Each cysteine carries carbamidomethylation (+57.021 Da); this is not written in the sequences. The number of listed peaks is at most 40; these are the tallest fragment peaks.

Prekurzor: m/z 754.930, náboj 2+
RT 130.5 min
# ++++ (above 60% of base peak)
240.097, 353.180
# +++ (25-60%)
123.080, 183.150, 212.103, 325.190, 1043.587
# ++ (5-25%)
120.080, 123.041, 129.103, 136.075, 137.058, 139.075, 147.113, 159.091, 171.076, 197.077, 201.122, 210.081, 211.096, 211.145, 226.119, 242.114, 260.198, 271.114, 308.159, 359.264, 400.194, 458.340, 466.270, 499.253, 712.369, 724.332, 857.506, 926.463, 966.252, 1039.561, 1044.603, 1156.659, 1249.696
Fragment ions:
147.113	y_1
260.198	y_2
359.264	y_3
458.340	y_4
857.506	y_8
1043.587	y_9
1156.659	y_10
240.097	b_2
353.180	b_3
466.270	b_4
129.103	y_1-H2O
212.103	a_2
325.190	a_3
183.150	int(PI-CO)
211.145	int(PI)
400.194	int(WNV)
159.091	imm(W)
Proposed sequence: (fo)-NPILWNVADVVIK
Confidence: very likely, 85%
Mods: formylation on the N-terminus
Molecular formula: C71H113N17O19
Calculated mass: 1507.8399 Da
Explained intensity: 66%
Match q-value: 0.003
Order not fixed by the main ion series: N1-P2, N6-D9

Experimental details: The specimen is from Rattus norvegicus. Experimental condition: material: neonatal cardiomyocyte and sympathetic neuron co-culture cells; treatment: co-culture with sympathetic stellate neurons. Proteins were digested with trypsin. Instrument: Q Exactive.